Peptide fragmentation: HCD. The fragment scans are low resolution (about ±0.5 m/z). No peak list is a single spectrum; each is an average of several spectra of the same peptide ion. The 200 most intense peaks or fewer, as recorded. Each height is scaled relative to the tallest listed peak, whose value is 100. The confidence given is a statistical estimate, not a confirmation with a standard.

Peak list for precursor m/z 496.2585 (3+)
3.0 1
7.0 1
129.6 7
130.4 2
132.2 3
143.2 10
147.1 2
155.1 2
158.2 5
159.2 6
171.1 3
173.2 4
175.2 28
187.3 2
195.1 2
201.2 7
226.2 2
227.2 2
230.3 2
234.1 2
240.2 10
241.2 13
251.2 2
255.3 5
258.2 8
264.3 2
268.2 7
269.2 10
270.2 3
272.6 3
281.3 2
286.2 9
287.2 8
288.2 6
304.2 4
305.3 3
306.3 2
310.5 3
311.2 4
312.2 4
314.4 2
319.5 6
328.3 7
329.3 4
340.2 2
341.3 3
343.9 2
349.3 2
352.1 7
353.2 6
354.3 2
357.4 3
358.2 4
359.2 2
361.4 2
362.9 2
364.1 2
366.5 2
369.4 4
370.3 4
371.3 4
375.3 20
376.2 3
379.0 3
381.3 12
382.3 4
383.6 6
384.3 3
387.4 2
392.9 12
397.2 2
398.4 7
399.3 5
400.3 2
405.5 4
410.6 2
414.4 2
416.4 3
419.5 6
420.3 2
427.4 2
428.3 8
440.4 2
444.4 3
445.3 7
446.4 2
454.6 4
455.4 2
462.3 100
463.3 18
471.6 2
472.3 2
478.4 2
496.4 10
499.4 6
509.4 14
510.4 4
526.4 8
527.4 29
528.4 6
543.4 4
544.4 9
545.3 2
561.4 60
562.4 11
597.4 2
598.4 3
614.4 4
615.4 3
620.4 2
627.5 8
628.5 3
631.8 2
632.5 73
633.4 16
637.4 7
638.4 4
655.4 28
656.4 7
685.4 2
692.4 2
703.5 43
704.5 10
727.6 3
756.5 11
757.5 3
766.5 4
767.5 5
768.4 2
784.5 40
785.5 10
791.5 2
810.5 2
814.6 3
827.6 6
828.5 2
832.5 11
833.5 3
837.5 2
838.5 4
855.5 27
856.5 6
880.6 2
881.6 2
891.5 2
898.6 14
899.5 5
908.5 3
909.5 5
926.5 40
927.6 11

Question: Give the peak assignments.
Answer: [(175.2, "y1 +R"), (304.2, "y2 +E"), (375.3, "y3 +A"), (462.3, "y4 +S"), (561.4, "y5 +V"), (632.5, "y6 +A"), (703.5, "y7 +A"), (832.5, "y8 +E"), (286.2, "b2 +ER"), (527.4, "b4 +IQ"), (655.4, "b5 +Q"), (784.5, "b6 +E"), (392.9, "b6^2+"), (855.5, "b7 +A"), (428.3, "b7^2+"), (926.5, "b8 +A"), (444.4, "y4-H2O"), (543.4, "y5-H2O"), (544.4, "y5-NH3"), (268.2, "b2-H2O"), (269.2, "b2-NH3"), (381.3, "b3-H2O"), (509.4, "b4-H2O"), (637.4, "b5-H2O"), (258.2, "a2"), (376.2, "y3 iso1"), (463.3, "y4 iso1"), (528.4, "b4 iso1"), (545.3, "y5-NH3 iso1"), (562.4, "y5 iso1"), (633.4, "y6 iso1"), (656.4, "b5 iso1"), (704.5, "y7 iso1"), (785.5, "b6 iso1"), (833.5, "y8 iso1"), (856.5, "b7 iso1"), (927.6, "b8 iso1")]

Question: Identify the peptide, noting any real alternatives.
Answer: {"ERIQQEAAVSAER": 0.99}

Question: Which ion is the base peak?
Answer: m/z: 462.3 | Ion: y4 | Description: the last 4 residues (SAER), charge 1+